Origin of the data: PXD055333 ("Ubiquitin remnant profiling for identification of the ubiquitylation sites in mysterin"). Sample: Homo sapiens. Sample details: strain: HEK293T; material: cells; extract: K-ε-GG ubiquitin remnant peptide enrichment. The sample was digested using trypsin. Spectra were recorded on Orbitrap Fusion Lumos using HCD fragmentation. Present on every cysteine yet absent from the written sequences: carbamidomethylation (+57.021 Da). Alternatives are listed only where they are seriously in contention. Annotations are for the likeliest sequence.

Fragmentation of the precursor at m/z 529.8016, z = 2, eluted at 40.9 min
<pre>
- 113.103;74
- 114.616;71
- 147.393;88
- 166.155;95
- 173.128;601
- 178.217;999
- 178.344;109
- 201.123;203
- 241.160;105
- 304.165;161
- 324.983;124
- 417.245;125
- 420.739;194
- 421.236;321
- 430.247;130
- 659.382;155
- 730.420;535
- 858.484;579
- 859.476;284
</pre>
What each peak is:
- 304.165: y2
- 417.245: y3
- 659.382: y4
- 730.420: y5
- 858.484: y6
- 201.123: b2
- 420.739: y6-H2O²⁺
- 173.128: a2
Proposed peptide: SLQAK[+114.0429]LER (confident, 99%)
Mods: a diglycine remnant of ubiquitin on K5
Share of listed intensity explained: 52%
Protein match: Nuclear pore complex protein Nup155 (NUP155, O75694)
Observed mass: 1057.589 Da